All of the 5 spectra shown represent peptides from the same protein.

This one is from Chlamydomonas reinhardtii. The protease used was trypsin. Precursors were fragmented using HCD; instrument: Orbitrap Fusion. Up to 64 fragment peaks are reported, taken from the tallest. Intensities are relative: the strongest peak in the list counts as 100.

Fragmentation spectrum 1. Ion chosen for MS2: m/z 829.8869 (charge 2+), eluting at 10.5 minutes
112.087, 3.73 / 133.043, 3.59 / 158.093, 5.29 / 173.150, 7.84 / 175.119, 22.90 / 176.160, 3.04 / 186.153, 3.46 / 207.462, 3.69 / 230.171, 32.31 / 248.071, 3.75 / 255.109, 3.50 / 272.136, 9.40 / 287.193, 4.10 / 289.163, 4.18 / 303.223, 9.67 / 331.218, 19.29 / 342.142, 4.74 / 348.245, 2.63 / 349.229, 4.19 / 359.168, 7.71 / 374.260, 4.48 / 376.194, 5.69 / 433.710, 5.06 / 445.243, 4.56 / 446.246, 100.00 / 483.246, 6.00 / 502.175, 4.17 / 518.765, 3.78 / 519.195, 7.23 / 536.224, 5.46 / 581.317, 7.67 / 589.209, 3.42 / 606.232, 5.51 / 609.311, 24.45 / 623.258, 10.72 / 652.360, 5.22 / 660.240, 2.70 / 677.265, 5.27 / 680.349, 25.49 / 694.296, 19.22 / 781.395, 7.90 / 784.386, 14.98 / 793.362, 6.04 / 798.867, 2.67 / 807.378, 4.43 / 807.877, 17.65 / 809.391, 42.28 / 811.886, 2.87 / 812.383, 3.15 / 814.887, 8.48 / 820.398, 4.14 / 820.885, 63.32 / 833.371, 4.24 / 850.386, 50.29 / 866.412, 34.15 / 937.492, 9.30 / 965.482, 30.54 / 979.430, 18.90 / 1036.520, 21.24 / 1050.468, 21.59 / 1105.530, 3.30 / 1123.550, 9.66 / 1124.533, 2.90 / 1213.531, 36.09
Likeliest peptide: [TMT6plex]-TDYAEGVASC[Carbamidomethyl]SNR (prob. 0.99)
Matched peaks: [(112.087, "imm R-NH3"), (133.043, "imm C(cam)"), (158.093, "y1-NH3"), (175.119, "y1"), (230.171, "tag ion"), (248.071, "SC[Carbamidomethyl] internal"), (272.136, "y2-NH3"), (289.163, "y2"), (303.223, "a1"), (331.218, "b1"), (359.168, "y3-NH3"), (376.194, "y3"), (446.246, "b2"), (519.195, "y4-NH3"), (536.224, "y4"), (581.317, "a3"), (606.232, "y5-NH3"), (609.311, "b3"), (623.258, "y5"), (677.265, "y6-NH3"), (680.349, "b4"), (694.296, "y6"), (781.395, "a5"), (793.362, "y7"), (809.391, "b5"), (820.885, "parent-H2O^2"), (850.386, "y8"), (866.412, "b6"), (937.492, "a7"), (965.482, "b7"), (979.430, "y9"), (1036.520, "b8"), (1050.468, "y10"), (1105.530, "b9-H2O"), (1123.550, "b9"), (1213.531, "y11")]

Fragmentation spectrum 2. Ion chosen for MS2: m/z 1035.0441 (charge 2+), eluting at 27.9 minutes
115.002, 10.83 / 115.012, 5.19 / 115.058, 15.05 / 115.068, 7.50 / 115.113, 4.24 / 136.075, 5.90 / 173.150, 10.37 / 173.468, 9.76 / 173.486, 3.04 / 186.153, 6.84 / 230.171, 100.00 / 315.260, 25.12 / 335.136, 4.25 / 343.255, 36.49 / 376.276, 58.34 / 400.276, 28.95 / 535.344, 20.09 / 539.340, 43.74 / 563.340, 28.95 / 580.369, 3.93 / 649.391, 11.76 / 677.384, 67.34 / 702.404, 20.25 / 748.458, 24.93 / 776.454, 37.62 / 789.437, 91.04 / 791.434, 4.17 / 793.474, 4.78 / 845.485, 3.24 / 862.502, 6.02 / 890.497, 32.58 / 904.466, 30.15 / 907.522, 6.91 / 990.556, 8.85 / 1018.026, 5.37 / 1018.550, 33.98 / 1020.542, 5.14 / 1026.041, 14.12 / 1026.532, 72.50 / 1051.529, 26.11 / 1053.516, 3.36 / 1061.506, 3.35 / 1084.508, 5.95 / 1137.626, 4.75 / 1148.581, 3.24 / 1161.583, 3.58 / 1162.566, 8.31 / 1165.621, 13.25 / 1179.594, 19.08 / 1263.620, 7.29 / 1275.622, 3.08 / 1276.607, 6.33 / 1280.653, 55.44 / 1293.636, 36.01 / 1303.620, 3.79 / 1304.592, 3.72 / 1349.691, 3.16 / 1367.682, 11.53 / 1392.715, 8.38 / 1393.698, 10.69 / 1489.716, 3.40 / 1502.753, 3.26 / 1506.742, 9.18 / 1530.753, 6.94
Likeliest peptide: [TMT6plex]-LGYNVNQFDSYYK[TMT6plex] (prob. 0.99)
Matched peaks: [(136.075, "imm Y"), (230.171, "tag ion"), (315.260, "a1"), (335.136, "GYN internal"), (343.255, "b1"), (376.276, "y1"), (400.276, "b2"), (535.344, "a3"), (539.340, "y2"), (563.340, "b3"), (649.391, "a4"), (677.384, "b4"), (702.404, "y3"), (748.458, "a5"), (776.454, "b5"), (789.437, "y4"), (862.502, "a6"), (890.497, "b6"), (904.466, "y5"), (990.556, "a7"), (1018.550, "b7"), (1026.041, "parent-H2O^2"), (1026.532, "parent-NH3^2"), (1051.529, "y6"), (1137.626, "a8"), (1161.583, "y7-H2O"), (1162.566, "y7-NH3"), (1165.621, "b8"), (1179.594, "y7"), (1263.620, "b9-NH3"), (1275.622, "y8-H2O"), (1276.607, "y8-NH3"), (1280.653, "b9"), (1293.636, "y8"), (1367.682, "b10"), (1392.715, "y9"), (1489.716, "y10-NH3"), (1502.753, "a11"), (1506.742, "y10"), (1530.753, "b11")]

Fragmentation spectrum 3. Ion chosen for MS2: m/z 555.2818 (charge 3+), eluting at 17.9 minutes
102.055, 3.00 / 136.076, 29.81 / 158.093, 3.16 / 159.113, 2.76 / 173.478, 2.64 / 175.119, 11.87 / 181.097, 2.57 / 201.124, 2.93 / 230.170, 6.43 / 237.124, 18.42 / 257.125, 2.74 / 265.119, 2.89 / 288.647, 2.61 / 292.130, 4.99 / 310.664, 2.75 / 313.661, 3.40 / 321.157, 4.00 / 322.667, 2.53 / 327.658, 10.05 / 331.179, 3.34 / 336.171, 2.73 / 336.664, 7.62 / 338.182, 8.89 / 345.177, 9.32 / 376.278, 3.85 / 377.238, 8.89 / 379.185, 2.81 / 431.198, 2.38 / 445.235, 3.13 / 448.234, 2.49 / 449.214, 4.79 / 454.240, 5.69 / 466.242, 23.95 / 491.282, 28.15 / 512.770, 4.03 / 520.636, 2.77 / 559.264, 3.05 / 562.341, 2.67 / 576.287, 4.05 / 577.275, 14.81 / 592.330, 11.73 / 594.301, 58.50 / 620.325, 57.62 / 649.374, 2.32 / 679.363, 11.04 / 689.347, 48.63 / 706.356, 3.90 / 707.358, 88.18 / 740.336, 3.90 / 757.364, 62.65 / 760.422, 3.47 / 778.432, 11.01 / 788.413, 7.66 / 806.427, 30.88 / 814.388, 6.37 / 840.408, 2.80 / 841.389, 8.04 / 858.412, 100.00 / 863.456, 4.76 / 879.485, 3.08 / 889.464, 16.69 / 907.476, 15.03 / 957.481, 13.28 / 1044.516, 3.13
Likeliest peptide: [TMT6plex]-FNESVTYQQYR (prob. 0.99)
Matched peaks: [(102.055, "imm E"), (136.076, "imm Y"), (158.093, "y1-NH3"), (175.119, "y1"), (201.124, "VT internal"), (230.170, "tag ion"), (237.124, "TY-CO internal"), (257.125, "QQ internal"), (265.119, "TY internal"), (292.130, "YQ internal"), (321.157, "y2-NH3"), (338.182, "y2"), (377.238, "b1"), (379.185, "y5^2"), (448.234, "y3-H2O"), (449.214, "y3-NH3"), (466.242, "y3"), (491.282, "b2"), (576.287, "y4-H2O"), (577.275, "y4-NH3"), (592.330, "a3"), (594.301, "y4"), (620.325, "b3"), (679.363, "a4"), (689.347, "b4-H2O"), (707.358, "b4"), (740.336, "y5-NH3"), (757.364, "y5"), (778.432, "a5"), (788.413, "b5-H2O"), (806.427, "b5"), (840.408, "y6-H2O"), (841.389, "y6-NH3"), (858.412, "y6"), (879.485, "a6"), (889.464, "b6-H2O"), (907.476, "b6"), (957.481, "y7"), (1044.516, "y8")]

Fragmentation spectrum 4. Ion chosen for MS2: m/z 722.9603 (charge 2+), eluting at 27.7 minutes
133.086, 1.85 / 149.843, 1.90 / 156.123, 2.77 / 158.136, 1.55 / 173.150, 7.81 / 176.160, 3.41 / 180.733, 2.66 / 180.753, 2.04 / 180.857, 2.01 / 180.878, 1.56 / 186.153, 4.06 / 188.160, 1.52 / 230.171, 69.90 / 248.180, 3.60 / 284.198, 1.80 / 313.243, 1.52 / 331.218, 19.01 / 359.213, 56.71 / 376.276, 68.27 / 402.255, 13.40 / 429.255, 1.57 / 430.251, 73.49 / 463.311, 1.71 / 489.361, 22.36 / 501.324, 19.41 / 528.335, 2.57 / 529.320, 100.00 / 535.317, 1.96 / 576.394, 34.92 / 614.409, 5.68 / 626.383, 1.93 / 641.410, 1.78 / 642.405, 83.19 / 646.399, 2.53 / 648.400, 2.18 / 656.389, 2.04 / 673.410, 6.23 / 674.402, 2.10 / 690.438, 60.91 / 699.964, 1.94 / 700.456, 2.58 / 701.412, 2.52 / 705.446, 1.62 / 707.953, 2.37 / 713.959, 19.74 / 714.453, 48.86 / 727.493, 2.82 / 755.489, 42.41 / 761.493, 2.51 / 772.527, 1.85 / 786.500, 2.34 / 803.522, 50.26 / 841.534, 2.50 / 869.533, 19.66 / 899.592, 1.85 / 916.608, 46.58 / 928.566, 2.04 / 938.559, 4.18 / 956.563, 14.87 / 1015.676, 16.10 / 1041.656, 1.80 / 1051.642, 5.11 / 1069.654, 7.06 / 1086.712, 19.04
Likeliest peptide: [TMT6plex]-EAVLLNSLK[TMT6plex] (prob. 0.99)
Matched peaks: [(230.171, "tag ion"), (284.198, "AVL internal"), (331.218, "a1"), (359.213, "b1"), (376.276, "y1"), (430.251, "b2"), (489.361, "y2"), (501.324, "a3"), (529.320, "b3"), (576.394, "y3"), (614.409, "a4"), (642.405, "b4"), (673.410, "y4-NH3"), (690.438, "y4"), (713.959, "parent-H2O^2"), (714.453, "parent-NH3^2"), (727.493, "a5"), (755.489, "b5"), (786.500, "y5-NH3"), (803.522, "y5"), (841.534, "a6"), (869.533, "b6"), (916.608, "y6"), (928.566, "a7"), (938.559, "b7-H2O"), (956.563, "b7"), (1015.676, "y7"), (1041.656, "a8"), (1051.642, "b8-H2O"), (1069.654, "b8"), (1086.712, "y8")]

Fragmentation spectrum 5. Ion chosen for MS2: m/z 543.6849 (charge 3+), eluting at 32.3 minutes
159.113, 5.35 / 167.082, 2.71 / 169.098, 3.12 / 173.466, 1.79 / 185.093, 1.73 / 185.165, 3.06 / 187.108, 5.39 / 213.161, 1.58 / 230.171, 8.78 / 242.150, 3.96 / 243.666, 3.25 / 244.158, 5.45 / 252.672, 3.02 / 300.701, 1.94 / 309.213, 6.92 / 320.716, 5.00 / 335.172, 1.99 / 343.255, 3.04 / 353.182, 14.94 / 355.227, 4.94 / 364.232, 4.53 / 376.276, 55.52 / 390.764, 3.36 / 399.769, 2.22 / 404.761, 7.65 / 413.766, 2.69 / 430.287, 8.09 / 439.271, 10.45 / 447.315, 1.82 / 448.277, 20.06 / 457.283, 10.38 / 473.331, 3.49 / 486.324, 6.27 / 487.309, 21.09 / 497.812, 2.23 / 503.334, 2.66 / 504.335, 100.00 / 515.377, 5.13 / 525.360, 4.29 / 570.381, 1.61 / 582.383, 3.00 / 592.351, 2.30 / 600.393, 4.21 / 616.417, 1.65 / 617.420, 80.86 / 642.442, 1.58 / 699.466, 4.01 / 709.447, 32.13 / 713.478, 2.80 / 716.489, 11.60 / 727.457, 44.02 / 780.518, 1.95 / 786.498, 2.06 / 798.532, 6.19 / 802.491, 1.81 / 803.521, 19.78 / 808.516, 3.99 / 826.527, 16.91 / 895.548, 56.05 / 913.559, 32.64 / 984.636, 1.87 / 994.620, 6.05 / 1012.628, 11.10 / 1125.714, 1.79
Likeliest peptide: [TMT6plex]-LSLPSVSVLQK[TMT6plex] (prob. 0.99)
Matched peaks: [(159.113, "SV-CO internal"), (167.082, "PS-H2O internal"), (169.098, "SV-H2O internal"), (185.093, "PS internal"), (185.165, "VL-CO internal"), (187.108, "SV internal"), (213.161, "VL internal"), (230.171, "tag ion"), (242.150, "LQ internal"), (244.158, "y2-NH3^2"), (252.672, "y2^2"), (300.701, "y3-NH3^2"), (309.213, "y3^2"), (343.255, "b1"), (376.276, "y1"), (430.287, "b2"), (486.324, "y2-H2O"), (487.309, "y2-NH3"), (504.335, "y2"), (515.377, "a3"), (525.360, "b3-H2O"), (617.420, "y3"), (699.466, "y4-NH3"), (709.447, "b5-H2O"), (716.489, "y4"), (727.457, "b5"), (786.498, "y5-NH3"), (798.532, "a6"), (803.521, "y5"), (808.516, "b6-H2O"), (826.527, "b6"), (895.548, "b7-H2O"), (913.559, "b7"), (984.636, "a8"), (994.620, "b8-H2O"), (1012.628, "b8"), (1125.714, "b9")]

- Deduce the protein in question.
  Uncharacterized protein (CHLRE_06g278212v5, A0A2K3DP61).

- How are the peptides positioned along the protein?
  FNESVTYQQYR (110-120), LSLPSVSVLQK (277-287), LGYNVNQFDSYYK (664-676), EAVLLNSLK (984-992), TDYAEGVASCSNR (1050-1062).

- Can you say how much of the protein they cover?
  The covered part amounts to 57 of 1225 residues (5%).